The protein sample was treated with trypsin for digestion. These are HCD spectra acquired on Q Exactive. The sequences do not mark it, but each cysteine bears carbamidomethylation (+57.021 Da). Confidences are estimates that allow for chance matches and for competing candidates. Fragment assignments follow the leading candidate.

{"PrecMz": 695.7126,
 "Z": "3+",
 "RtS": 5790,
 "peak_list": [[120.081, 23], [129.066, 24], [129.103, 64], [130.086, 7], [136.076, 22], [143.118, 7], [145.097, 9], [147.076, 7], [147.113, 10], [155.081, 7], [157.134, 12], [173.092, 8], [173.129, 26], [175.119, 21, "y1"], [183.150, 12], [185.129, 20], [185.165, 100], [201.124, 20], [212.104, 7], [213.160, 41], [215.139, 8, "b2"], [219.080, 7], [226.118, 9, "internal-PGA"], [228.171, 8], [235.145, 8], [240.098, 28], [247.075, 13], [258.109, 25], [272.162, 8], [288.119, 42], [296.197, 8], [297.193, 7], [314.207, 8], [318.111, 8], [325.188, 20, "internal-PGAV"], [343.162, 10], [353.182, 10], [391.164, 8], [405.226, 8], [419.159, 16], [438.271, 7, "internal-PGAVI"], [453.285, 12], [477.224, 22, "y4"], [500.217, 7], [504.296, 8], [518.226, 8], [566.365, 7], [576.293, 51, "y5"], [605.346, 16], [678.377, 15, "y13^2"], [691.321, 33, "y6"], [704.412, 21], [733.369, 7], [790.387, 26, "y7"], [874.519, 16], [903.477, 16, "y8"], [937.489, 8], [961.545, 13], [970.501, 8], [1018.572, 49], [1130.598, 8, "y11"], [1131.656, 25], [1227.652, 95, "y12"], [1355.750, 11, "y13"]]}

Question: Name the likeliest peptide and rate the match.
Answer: ITREMVKPGAVIVDVGMNR 0.99

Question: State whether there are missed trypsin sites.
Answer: Count: 1. Location: after R3.

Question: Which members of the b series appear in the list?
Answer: b2.

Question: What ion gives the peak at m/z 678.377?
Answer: m/z 678.377 corresponds to y13^2, i.e. the last 13 residues (KPGAVIVDVGMNR), charge 2+.